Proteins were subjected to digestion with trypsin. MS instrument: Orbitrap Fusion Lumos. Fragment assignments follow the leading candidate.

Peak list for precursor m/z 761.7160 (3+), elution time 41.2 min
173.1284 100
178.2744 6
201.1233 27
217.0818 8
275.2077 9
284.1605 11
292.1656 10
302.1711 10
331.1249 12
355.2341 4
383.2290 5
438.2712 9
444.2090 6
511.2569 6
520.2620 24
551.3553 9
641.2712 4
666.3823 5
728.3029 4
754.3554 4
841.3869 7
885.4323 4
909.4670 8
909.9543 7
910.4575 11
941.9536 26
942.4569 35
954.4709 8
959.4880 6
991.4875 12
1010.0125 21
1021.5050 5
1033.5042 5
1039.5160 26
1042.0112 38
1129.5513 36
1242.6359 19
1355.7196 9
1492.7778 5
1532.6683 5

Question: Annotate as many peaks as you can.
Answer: 275.2077 y2, 438.2712 y3, 551.3553 y4, 666.3823 y5, 909.4670 y7, 1129.5513 y9, 1242.6359 y10, 1355.7196 y11, 1492.7778 y12, 941.9536 y15++, 991.4875 y16++, 1042.0112 y17++, 201.1233 b2, 302.1711 b3, 909.9543 y15-CH4SO++, 959.4880 y16-CH4SO++, 1010.0125 y17-CH4SO++, 1033.5042 y17-NH3++, 284.1605 b3-H2O, 383.2290 b4-H2O, 173.1284 a2, 292.1656 internal YK, 910.4575 y15-CH4SO++ isotope, 942.4569 y15++ isotope

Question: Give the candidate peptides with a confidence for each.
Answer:
1) SLTVNM[Oxidation]EHLIGYNEDIYKK, probability 95%